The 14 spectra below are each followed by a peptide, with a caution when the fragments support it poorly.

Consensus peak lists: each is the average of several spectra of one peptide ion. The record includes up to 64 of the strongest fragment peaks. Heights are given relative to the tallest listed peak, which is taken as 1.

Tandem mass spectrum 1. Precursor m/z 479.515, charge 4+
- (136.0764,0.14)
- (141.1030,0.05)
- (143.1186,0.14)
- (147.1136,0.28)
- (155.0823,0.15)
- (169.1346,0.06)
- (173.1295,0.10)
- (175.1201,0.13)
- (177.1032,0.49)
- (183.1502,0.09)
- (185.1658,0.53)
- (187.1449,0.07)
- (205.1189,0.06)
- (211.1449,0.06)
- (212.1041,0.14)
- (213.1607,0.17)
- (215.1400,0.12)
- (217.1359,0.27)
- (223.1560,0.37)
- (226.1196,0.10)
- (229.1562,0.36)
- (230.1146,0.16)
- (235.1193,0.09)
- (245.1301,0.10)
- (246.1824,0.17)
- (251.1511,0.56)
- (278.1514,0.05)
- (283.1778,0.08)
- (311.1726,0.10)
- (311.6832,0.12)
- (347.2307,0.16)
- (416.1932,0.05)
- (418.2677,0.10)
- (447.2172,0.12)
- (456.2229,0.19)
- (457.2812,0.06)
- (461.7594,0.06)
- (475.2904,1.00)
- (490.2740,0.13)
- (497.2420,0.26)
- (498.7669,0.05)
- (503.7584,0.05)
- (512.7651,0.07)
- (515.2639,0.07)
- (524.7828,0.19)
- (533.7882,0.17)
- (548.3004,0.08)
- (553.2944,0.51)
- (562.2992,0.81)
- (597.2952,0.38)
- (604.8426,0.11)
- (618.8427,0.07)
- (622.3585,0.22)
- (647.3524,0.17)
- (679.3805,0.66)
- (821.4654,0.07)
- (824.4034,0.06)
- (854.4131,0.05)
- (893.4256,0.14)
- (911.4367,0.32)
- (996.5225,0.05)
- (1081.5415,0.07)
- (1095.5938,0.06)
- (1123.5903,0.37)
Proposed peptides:
  VISHRVETGSGIGFGATVK: 99%
Modified residues: none; Molecular formula: C84H139N25O26
Matched peaks:
- 475.29: y5+
- 562.30: b11++
- 679.38: y7+
- 185.17: a2+
- 553.29: b11-H2O++
- 1123.59: b11+
- 229.16: y2-NH3+
- 147.11: y1+
- 622.36: y6+
- 524.78: b10-H2O++
- 213.16: b2+
- 533.79: b10++
- 246.18: y2+
- 647.35: b13++
- 347.23: y3+
- 230.11: internal GAT
- 212.10: internal GAT-H2O
- 490.27: b9++
- 311.68: y6++
- 418.27: y4+
- 618.84: b12++
- 821.47: b7+
- 457.28: y5-H2O+
- 1095.59: a11+
- 461.76: b8++

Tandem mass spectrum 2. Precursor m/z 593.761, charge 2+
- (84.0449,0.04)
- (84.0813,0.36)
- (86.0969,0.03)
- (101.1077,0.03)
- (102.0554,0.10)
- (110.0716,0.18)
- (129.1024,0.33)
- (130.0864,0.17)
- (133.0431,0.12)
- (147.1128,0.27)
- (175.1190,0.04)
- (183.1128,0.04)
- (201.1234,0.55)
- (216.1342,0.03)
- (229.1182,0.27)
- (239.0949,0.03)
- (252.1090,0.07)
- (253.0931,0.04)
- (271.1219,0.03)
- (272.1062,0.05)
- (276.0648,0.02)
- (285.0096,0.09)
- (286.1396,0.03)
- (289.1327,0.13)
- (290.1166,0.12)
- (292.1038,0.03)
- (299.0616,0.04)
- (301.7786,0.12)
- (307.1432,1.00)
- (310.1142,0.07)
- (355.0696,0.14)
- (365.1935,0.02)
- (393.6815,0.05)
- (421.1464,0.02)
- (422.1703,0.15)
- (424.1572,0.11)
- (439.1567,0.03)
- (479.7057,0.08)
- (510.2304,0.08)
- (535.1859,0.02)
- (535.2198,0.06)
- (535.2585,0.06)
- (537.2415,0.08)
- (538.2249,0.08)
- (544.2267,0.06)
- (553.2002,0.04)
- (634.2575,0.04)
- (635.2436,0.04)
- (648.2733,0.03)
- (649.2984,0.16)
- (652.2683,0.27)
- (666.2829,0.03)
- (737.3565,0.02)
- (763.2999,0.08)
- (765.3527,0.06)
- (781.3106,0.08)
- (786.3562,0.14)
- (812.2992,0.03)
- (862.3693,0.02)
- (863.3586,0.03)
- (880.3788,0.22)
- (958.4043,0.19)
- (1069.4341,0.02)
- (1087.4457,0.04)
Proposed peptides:
  VEGDHNIDC(cam)K: 99%
Modified residues: carbamidomethylation on C9; Molecular formula: C47H75N15O19S
Matched peaks:
- 307.14: y2+
- 201.12: a2+
- 84.08: imm(K-NH3)
- 129.10: y1-H2O+
- 652.27: b6+
- 147.11: y1+
- 229.12: b2+
- 880.38: b8+
- 958.40: y8+
- 110.07: imm(H)
- 130.09: y1-NH3+
- 649.30: y5+
- 422.17: y3+
- 786.36: y6+
- 289.13: y2-H2O+
- 290.12: y2-NH3+
- 133.04: imm(C(cam))
- 424.16: internal GDHN
- 102.06: imm(E)
- 538.22: b5+
- 510.23: a5+
- 479.71: y8++
- 310.11: internal GDH
- 252.11: internal HN
- 535.26: y4+
- 765.35: b7+
- 544.23: y9++
- 535.22: y9-H2O++
- 393.68: y6++
- 84.04: imm(E-H2O)
- 1087.45: y9+
- 635.24: b6-NH3+
- 634.26: b6-H2O+
- 253.09: internal DH
- 86.10: imm(L/I)
- 101.11: imm(K)
- 439.16: internal EGDH
- 286.14: b3+
- 863.36: b8-NH3+
- 737.36: a7+
- 1069.43: y9-H2O+
- 276.06: internal DC(cam)
- 862.37: b8-H2O+
- 365.19: internal HNI

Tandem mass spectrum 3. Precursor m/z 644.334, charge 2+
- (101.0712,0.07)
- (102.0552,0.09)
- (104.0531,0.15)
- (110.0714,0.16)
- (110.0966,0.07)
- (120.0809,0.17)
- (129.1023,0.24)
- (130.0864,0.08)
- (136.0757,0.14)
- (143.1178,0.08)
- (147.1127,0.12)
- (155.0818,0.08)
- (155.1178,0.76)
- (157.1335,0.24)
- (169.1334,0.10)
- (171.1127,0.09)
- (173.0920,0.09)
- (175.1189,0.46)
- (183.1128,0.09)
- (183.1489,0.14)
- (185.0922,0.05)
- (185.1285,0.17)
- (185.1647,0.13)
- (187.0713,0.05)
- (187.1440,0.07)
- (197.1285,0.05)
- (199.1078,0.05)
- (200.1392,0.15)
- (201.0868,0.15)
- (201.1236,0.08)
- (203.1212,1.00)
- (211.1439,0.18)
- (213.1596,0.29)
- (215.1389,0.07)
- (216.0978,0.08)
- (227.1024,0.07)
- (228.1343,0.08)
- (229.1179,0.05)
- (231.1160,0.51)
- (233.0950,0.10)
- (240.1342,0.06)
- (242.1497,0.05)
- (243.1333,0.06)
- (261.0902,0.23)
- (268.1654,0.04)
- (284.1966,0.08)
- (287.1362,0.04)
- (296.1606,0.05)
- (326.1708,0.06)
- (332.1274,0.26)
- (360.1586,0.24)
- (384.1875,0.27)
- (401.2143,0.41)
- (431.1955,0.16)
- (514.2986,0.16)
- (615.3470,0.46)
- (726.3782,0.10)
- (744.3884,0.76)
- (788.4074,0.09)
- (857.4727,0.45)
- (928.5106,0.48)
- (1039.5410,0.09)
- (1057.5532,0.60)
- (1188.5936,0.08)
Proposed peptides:
  VMEAIETLPER: 99%
Modified residues: none; Molecular formula: C55H94N14O19S
Matched peaks:
- 203.12: a2+
- 744.39: y6+
- 1057.55: y9+
- 231.12: b2+
- 928.51: y8+
- 615.35: y5+
- 175.12: y1+
- 857.47: y7+
- 401.21: y3+
- 384.19: y3-NH3+
- 332.13: internal MEA
- 157.13: internal AI-CO
- 360.16: b3+
- 261.09: internal ME
- 211.14: internal LP
- 185.13: internal AI
- 514.30: y4+
- 431.20: b4+
- 104.05: imm(M)
- 201.09: internal EA
- 183.15: internal LP-CO
- 233.10: internal ME-CO
- 726.38: y6-H2O+
- 102.06: imm(E)
- 1039.54: y9-H2O+
- 173.09: internal EA-CO
- 1188.59: y10+
- 227.10: internal PE
- 215.14: internal TL
- 187.14: internal TL-CO
- 243.13: internal IE
- 199.11: internal PE-CO
- 197.13: internal TL-H2O
- 287.14: y2-NH3+

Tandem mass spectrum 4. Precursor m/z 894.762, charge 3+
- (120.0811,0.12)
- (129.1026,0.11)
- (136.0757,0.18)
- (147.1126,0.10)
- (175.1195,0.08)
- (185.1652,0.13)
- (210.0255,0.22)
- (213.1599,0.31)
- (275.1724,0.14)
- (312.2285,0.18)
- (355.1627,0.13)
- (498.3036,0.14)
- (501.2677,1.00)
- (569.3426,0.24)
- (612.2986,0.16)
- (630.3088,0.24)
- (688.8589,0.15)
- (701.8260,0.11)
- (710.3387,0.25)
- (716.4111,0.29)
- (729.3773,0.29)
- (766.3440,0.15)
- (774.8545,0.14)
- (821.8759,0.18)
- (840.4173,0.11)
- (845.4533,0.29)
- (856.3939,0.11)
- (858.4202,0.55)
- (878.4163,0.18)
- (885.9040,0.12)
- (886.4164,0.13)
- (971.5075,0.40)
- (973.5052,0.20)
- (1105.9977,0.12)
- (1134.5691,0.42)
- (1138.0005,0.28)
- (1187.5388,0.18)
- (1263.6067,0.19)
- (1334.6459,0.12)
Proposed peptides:
  VRELAFEQM(ox)NNAEYIEVEPEQK: 99%
Modified residues: oxidation on M9; Molecular formula: C116H180N30O41S
Matched peaks:
- 501.27: y4+
- 858.42: y7+
- 1134.57: y9+
- 971.51: y8+
- 716.41: b6+
- 729.38: y6+
- 845.45: b7+
- 710.34: b12++
- 630.31: y5+
- 569.34: b5+
- 973.51: b8+
- 1263.61: y10+
- 136.08: imm(Y)
- 612.30: y5-H2O+
- 766.34: b13-NH3++
- 275.17: y2+
- 774.85: b13++
- 498.30: b4+
- 355.16: internal PEQ
- 1334.65: y11+
- 120.08: b2-NH3++
- 840.42: y7-H2O+
- 129.10: y1-H2O+
- 856.39: b14++
- 701.83: b12-NH3++
- 147.11: y1+

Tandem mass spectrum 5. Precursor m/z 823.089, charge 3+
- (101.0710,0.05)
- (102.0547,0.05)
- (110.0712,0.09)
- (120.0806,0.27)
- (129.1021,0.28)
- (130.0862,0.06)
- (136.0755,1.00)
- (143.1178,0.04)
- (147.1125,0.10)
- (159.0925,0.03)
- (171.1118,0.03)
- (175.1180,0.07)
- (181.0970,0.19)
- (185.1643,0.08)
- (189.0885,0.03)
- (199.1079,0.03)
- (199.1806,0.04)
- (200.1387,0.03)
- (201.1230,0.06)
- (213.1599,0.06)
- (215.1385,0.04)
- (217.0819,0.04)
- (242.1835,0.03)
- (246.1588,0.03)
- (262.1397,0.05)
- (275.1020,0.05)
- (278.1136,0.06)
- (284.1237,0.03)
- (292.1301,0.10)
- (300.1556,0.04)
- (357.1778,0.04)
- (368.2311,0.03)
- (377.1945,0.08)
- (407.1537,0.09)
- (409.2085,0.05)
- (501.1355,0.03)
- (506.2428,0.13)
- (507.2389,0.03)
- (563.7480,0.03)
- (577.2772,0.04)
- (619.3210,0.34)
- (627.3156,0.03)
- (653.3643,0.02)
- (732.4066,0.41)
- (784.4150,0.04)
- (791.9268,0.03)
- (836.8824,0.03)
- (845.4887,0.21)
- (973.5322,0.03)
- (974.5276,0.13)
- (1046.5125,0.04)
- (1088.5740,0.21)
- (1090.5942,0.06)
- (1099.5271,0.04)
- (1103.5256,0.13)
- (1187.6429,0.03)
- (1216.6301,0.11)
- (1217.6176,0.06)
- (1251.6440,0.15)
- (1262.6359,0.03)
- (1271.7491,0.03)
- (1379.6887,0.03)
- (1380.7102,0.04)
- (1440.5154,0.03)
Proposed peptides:
  VLKADQEFDGLYNELLLEMAR: 99%
Modified residues: none; Molecular formula: C110H175N27O35S
Matched peaks:
- 136.08: imm(Y)
- 732.41: y6+
- 619.32: y5+
- 120.08: imm(F)
- 845.49: y7+
- 1088.57: y9+
- 1251.64: y10+
- 1103.53: b10+
- 506.24: y4+
- 974.53: y8+
- 1216.63: b11+
- 407.15: internal YNE
- 377.19: y3+
- 185.16: a2+
- 175.12: y1+
- 213.16: b2+
- 1217.62: b11+ M+1
- 278.11: internal YN
- 101.07: imm(Q)
- 102.05: imm(E)
- 143.12: internal GL-CO
- 1046.51: b9+
- 1380.71: b12+ M+1
- 357.18: internal NEL
- 784.42: b7+
- 507.24: y4+ M+1
- 242.18: internal LK
- 246.16: y2+
- 1379.69: b12+
- 200.14: internal KA
- 171.11: internal GL

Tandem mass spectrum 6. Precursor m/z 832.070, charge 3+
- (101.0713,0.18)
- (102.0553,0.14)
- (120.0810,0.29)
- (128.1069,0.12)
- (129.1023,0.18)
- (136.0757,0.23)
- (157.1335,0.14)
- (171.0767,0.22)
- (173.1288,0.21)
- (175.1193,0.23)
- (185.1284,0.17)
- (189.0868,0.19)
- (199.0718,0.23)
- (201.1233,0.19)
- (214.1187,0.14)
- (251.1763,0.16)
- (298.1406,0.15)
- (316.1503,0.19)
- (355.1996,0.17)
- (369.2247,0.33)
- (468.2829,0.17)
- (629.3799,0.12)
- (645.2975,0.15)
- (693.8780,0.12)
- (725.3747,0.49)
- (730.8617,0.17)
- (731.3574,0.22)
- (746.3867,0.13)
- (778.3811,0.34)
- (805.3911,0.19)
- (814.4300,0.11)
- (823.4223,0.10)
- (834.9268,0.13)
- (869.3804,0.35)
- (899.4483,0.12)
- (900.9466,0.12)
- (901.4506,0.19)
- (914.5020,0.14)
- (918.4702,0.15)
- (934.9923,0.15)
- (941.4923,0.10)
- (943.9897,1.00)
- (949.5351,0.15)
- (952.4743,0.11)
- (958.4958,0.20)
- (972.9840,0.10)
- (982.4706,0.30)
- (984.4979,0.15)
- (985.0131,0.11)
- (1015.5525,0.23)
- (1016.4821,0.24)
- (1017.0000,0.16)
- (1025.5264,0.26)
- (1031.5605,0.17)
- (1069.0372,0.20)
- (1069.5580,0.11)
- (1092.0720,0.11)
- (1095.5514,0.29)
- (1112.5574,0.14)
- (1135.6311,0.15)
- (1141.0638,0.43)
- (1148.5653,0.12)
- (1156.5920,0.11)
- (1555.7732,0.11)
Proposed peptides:
  VTDFSFELPESLIAHYPM(ox)PER: 90%
Modified residues: oxidation on M18; Molecular formula: C114H168N26O35S
Matched peaks:
- 778.38: y13++
- 120.08: imm(F)
- 136.08: imm(Y)
- 175.12: y1+
- 173.13: a2+
- 316.15: b3+
- 201.12: b2+
- 298.14: b3-H2O+
- 645.30: y5+
- 102.06: imm(E)
- 746.39: y13-CH4SO++
- 834.93: y14++
- 899.45: y15++
- 952.47: y8-CH4SO+
- 1555.77: y13+
- 972.98: y16++

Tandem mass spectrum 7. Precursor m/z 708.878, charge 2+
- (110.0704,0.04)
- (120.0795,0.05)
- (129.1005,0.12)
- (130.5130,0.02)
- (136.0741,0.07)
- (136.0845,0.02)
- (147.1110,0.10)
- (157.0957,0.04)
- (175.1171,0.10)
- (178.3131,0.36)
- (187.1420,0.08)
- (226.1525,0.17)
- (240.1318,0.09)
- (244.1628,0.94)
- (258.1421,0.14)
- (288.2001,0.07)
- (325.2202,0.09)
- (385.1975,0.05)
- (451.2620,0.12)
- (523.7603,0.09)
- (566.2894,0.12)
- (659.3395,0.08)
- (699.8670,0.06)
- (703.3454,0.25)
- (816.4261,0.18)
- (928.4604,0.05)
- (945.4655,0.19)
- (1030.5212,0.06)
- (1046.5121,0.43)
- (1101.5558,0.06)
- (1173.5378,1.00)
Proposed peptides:
  VGTITEIHDYLR: 99%
Modified residues: none; Molecular formula: C63H101N17O20
Matched peaks:
- 1046.51: y8+
- 703.35: y5+
- 945.47: y7+
- 816.43: y6+
- 258.14: b3+
- 129.10: a2+
- 566.29: y4+
- 451.26: y3+
- 175.12: y1+
- 523.76: y8++
- 240.13: b3-H2O+
- 659.34: y11++
- 288.20: y2+
- 136.07: imm(Y)
- 699.87: parent-H2O++
- 157.10: b2+
- 110.07: imm(H)

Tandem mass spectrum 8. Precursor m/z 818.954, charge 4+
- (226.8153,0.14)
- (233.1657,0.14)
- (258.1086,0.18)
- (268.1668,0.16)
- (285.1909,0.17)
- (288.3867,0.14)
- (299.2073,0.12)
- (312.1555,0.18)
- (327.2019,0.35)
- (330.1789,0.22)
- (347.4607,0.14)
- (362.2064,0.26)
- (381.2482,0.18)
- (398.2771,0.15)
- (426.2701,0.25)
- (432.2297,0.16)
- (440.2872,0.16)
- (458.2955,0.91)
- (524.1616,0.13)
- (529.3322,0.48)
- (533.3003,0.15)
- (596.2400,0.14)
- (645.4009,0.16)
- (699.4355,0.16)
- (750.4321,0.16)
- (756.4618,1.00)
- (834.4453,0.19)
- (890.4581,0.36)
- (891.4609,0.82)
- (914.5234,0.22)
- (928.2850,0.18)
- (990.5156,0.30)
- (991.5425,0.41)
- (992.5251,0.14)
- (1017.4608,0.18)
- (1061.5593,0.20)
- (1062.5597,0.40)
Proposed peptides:
  VAAALGATLLLEHC(cam)KPDVIIN(deam)TGSAGGLAPTLK: 60%
Matched peaks:
- 756.46: y8+
- 458.30: y4+
- 529.33: y5+
- 327.20: internal AAAL
- 426.27: b5+
- 914.52: y10+
- 312.16: internal PDV
- 699.44: y7+
- 440.29: y4-H2O+
- 398.28: a5+

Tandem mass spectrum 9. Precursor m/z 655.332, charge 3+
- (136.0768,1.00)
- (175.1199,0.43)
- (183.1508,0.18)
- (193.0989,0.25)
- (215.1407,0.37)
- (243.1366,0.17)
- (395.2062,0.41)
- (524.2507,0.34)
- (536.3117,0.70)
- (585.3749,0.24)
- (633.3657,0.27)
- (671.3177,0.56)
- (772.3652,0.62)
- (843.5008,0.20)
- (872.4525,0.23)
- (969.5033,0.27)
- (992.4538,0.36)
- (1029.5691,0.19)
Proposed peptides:
  VPEPLPPLEGYTFEGYR: 99%
Modified residues: none; Molecular formula: C93H134N20O27
Matched peaks:
- 136.08: imm(Y)
- 536.31: b5+
- 772.37: y6+
- 671.32: y5+
- 175.12: y1+
- 395.21: y3+
- 215.14: internal LE-CO
- 992.45: y8+
- 524.25: y4+
- 633.37: b6+
- 843.50: b8+
- 1029.57: b10+
- 243.14: internal LE

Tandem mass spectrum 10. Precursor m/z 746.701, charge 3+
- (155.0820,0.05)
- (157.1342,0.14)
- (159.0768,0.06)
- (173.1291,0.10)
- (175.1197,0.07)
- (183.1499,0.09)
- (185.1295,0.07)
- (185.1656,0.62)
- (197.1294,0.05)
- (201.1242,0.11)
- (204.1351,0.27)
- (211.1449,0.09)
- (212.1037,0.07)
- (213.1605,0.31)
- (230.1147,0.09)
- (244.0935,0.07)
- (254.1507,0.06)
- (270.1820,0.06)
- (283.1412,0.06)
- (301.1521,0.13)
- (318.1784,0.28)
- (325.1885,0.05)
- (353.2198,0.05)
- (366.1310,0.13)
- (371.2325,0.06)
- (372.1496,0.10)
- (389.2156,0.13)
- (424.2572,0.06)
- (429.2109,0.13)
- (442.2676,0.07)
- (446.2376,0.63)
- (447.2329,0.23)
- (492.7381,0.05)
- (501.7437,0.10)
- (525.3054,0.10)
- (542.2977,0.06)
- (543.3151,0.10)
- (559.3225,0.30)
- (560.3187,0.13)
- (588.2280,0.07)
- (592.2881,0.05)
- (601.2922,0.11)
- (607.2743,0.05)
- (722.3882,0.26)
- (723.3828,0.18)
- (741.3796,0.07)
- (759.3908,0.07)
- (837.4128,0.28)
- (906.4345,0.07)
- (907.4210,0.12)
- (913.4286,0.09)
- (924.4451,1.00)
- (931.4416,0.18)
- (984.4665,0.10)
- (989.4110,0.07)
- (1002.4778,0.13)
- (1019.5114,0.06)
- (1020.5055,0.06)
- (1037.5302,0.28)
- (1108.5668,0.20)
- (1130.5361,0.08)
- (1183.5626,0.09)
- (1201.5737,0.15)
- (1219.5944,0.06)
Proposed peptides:
  VIGTATSEN(deam)GAQAISDYLGANGK: 99%
Modified residues: deamidation on N9; Molecular formula: C94H152N26O37
Matched peaks:
- 924.45: y9+
- 446.24: y5+
- 185.17: a2+
- 213.16: b2+
- 559.32: y6+
- 1037.53: y10+
- 318.18: y3+
- 837.41: y8+
- 204.14: y2+
- 722.39: y7+
- 447.23: y5+ M+1
- 1108.57: y11+
- 723.38: y7+ M+1
- 931.44: b10+
- 1201.57: b13+
- 157.13: internal AI-CO
- 429.21: y5-NH3+
- 366.13: internal SDY
- 389.22: y4+
- 1002.48: b11+
- 560.32: y6+ M+1
- 301.15: y3-NH3+
- 907.42: y9-NH3+
- 201.12: internal IS
- 525.31: b6-H2O+
- 543.32: b6+
- 372.15: internal N(deam)GAQ
- 984.47: b11-H2O+
- 173.13: internal IS-CO
- 913.43: b10-H2O+
- 1183.56: b13-H2O+
- 230.11: internal GTA
- 1130.54: b12+
- 442.27: b5+
- 906.43: y9-H2O+
- 741.38: b8-H2O+
- 185.13: internal AI
- 759.39: b8+
- 244.09: internal N(deam)GA
- 212.10: internal GTA-H2O
- 424.26: b5-H2O+
- 270.18: b3+
- 1020.51: y10-NH3+
- 371.23: b4+
- 542.30: y6-NH3+
- 1019.51: y10-H2O+
- 159.08: internal GT
- 1219.59: y12-NH3+
- 353.22: b4-H2O+

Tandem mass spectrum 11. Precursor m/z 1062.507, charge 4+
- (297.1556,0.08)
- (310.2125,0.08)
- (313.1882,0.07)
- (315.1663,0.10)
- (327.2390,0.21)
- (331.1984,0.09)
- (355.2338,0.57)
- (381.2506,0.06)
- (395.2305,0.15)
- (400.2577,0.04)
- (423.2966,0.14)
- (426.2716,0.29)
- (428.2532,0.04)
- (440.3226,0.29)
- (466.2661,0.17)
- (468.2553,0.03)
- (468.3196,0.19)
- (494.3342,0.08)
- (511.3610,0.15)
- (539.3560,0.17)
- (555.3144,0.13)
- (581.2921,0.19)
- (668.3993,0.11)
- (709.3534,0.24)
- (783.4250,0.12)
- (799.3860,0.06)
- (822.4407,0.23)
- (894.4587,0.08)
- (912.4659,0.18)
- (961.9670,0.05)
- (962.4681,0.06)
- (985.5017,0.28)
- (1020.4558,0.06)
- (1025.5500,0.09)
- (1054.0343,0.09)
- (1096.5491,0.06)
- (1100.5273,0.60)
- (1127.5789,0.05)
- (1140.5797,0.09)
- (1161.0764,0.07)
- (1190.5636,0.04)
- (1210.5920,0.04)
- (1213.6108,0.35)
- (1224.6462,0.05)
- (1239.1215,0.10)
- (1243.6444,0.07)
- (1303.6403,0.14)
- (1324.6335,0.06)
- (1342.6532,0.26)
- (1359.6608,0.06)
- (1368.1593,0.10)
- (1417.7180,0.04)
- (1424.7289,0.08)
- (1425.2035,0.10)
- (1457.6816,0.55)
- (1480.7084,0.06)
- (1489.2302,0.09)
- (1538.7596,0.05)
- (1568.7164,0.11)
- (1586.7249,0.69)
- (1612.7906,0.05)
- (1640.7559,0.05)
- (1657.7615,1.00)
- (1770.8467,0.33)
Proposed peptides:
  VTNLTDYGC(cam)FVEIEEGVEGLVHVSEMDWTNKNIHPSK: 90%
Modified residues: carbamidomethylation on C9; Molecular formula: C186H284N48O62S2
Matched peaks:
- 1303.64: y23++
- 1368.16: y24++
- 315.17: b3+
- 1239.12: y22++
- 331.20: y3+
- 1489.23: y26++
- 1424.73: y25++
- 297.16: b3-H2O+
- 1161.08: y20++
- 313.19: y3-H2O+
- 1096.55: y19++
- 962.47: y16++ M+1
- 1324.63: b24++
- 1359.66: y24-NH3++
- 1480.71: y26-NH3++
- 1538.76: y27++
- 961.97: y16++
- 1224.65: y10+
- 428.25: b4+
- 1210.59: y21++
- 400.26: a4+
- 468.26: y4+

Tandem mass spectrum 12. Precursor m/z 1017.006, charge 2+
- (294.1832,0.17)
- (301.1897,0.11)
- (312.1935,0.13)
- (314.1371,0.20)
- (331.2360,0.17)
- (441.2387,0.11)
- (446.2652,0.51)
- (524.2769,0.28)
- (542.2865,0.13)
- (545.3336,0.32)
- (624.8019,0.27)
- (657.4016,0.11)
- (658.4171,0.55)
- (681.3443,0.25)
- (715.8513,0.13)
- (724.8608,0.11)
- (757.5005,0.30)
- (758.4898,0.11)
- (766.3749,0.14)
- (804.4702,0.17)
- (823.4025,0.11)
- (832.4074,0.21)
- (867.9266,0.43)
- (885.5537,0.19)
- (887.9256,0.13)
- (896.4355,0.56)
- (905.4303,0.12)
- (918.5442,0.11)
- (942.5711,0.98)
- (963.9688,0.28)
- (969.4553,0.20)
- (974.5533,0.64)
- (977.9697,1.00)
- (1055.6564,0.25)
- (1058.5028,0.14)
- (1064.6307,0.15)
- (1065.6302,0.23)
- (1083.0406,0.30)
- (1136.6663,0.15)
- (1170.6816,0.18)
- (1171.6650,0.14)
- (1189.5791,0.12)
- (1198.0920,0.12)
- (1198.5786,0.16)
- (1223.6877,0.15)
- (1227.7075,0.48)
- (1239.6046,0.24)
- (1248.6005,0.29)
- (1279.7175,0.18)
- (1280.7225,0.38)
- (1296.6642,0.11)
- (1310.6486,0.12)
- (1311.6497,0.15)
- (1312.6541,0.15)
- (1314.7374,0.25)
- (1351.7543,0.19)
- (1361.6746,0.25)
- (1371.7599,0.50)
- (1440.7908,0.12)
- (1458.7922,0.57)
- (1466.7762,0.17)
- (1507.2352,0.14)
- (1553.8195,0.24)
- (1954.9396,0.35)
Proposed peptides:
  VMSYSDAGSAFIFGSLVGPK: 75%
  VM(ox)AYSDAGSAFIFGSLVGPK: 15%
Matched peaks (best match):
- 1279.72: y13+
- 804.47: y8+
- 1064.63: y10+
- 301.19: y3+
- 657.40: y7+

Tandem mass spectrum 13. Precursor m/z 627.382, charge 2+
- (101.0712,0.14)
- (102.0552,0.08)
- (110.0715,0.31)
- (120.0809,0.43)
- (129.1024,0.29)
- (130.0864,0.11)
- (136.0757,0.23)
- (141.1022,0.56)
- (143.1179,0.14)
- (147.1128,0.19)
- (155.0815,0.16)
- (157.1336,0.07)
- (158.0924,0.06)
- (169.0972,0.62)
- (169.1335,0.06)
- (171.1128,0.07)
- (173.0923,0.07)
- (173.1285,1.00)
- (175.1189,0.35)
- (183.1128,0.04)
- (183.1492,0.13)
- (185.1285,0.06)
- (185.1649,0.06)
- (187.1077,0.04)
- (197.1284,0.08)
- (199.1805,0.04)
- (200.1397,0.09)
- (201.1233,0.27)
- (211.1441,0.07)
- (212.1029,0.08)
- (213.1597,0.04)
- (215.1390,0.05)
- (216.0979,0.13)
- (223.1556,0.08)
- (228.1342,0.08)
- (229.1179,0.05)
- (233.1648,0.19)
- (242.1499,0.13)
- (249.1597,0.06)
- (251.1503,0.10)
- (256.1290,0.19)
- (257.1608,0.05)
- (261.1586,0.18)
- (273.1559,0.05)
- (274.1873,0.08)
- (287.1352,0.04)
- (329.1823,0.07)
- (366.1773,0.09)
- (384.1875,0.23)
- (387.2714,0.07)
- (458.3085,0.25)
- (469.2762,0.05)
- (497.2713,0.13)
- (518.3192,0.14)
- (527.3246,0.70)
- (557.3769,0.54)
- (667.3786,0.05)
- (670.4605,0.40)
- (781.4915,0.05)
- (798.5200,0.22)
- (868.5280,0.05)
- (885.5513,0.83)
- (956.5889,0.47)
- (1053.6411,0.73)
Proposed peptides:
  TVPASQIVAIVR: 99%
Modified residues: none; Molecular formula: C56H100N16O16
Matched peaks:
- 173.13: a2+
- 885.55: y8+
- 1053.64: y10+
- 527.32: y10++
- 169.10: internal PA
- 141.10: internal PA-CO
- 557.38: y5+
- 956.59: y9+
- 670.46: y6+
- 175.12: y1+
- 201.12: b2+
- 458.31: y4+
- 384.19: internal PASQ
- 798.52: y7+
- 256.13: internal PAS
- 101.07: imm(Q)
- 518.32: y10-H2O++
- 143.12: internal VA-CO
- 497.27: internal PASQI
- 216.10: internal SQ
- 242.15: internal QI
- 197.13: internal VP
- 274.19: y2+
- 157.13: internal AI-CO
- 171.11: internal VA
- 329.18: internal SQI
- 387.27: y3+
- 158.09: y1-NH3+
- 185.13: internal AI
- 169.13: internal VP-CO
- 185.16: internal IV-CO
- 781.49: y7-NH3+
- 257.16: y2-NH3+
- 868.53: y8-NH3+
- 213.16: internal IV
- 183.11: b2-H2O+
- 287.14: internal ASQ

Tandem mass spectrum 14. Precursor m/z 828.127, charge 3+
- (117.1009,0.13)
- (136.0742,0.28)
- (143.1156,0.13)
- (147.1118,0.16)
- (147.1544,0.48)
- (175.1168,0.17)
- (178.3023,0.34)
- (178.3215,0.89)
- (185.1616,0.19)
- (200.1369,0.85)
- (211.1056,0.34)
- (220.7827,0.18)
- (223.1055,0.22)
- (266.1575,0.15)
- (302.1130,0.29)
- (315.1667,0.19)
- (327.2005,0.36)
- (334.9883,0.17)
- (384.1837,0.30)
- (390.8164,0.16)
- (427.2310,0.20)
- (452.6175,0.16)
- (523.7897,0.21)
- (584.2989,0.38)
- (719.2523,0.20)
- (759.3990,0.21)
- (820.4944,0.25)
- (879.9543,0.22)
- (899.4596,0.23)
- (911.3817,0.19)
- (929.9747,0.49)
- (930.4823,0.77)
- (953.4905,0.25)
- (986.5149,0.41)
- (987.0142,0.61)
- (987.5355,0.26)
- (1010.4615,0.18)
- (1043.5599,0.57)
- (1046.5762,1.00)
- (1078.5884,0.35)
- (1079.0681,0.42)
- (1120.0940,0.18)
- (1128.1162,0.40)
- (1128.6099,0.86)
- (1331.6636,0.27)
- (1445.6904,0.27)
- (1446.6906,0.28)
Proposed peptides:
  VQVALLTAQINHLQGHFAEHKK: 90%
Modified residues: none; Molecular formula: C112H180N34O30
Matched peaks:
- 1128.61: y20++ M+1
- 200.14: a2+
- 930.48: y16++ M+1
- 987.01: y17++ M+1
- 929.97: y16++
- 986.51: y17++
- 1128.12: y20++
- 327.20: b3+
- 1078.59: y19++
- 211.11: b2-NH3+
- 1446.69: y12+ M+1
- 1445.69: y12+
- 1331.66: y11+
- 953.49: y8+
- 759.40: y6+
- 427.23: internal AQIN
- 147.11: y1+

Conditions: Taxon: Escherichia coli. Fragmentation mode: HCD.